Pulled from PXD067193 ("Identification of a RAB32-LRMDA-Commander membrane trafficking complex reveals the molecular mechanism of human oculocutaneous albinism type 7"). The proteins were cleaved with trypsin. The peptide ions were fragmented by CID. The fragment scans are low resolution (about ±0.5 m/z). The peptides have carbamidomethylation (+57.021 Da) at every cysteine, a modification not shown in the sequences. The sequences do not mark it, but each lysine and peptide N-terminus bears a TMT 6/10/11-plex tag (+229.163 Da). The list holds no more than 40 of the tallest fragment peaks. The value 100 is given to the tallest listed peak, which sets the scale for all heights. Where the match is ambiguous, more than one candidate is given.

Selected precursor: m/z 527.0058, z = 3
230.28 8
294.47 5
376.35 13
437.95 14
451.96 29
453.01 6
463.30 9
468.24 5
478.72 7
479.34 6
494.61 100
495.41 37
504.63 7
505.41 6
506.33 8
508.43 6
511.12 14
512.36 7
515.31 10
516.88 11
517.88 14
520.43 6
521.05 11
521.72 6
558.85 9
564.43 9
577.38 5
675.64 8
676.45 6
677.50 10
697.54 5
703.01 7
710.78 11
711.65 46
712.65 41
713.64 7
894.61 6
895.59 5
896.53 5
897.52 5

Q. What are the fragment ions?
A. 376.35 [y1] | 463.30 [y2] | 564.43 [y3] | 677.50 [y4] | 294.47 [b1++] | 451.96 [b4++] | 508.43 [b5++] | 558.85 [b6++] | 521.05 [precursor-H2O+++]

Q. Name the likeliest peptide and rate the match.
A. KVSELTSK
ID confidence: 99%
Alternatives: none

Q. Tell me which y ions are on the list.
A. y1, y2, y3 and y4.

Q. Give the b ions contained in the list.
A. b1, b4, b5 and b6.

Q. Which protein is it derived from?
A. Golgin subfamily A member 4 (GOLGA4, Q13439), residues 1170 to 1177.